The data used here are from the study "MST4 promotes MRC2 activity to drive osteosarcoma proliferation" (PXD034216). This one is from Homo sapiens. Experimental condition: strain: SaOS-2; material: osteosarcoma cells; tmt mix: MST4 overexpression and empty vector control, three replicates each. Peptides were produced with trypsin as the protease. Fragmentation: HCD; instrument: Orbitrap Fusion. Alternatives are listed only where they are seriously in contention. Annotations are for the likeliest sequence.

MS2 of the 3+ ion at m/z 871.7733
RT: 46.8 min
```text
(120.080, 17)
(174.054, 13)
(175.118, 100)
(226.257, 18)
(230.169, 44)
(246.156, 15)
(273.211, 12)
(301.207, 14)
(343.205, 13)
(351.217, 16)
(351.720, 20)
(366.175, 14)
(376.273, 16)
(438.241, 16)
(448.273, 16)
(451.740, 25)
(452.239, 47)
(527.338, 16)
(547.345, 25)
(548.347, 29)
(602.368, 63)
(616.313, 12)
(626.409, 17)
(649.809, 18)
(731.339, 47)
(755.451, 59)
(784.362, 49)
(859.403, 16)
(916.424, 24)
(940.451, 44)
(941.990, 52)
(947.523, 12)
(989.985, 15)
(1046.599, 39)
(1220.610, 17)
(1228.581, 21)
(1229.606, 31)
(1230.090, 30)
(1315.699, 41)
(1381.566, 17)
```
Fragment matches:
- 120.080: imm. F
- 175.118: y(1)
- 230.169: tag ion
- 273.211: a(1)
- 301.207: b(1)
- 616.313: b(4)
- 649.809: b(11)++
- 731.339: b(5)
- 784.362: b(14)++
- 859.403: b(7)
- 916.424: b(8)
- 940.451: b(17)++
- 941.990: y(18)++
- 947.523: y(8)
- 989.985: b(18)++
- 1046.599: y(9)
- 1315.699: y(12)
Plausible peptides:
1. [+229.1629]-AGEEDAGGPERPGDVVNVVFVDR, 99%
Modified residues: a TMT 6/10/11-plex tag on the N-terminus; Formula: C109[13C]4H178N31[15N]O39; Calculated mass: 2612.3033 Da; Error: -2.0 ppm; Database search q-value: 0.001; Source protein: Ferredoxin-2, mitochondrial (FDX2, Q6P4F2); Observed mass: 2612.298 Da; Cleavage: one end was not made by the enzyme; Stretches of unproven order: G2-E4, A6-G7, P9-R11, P12-D14, V16-N17, V19-D22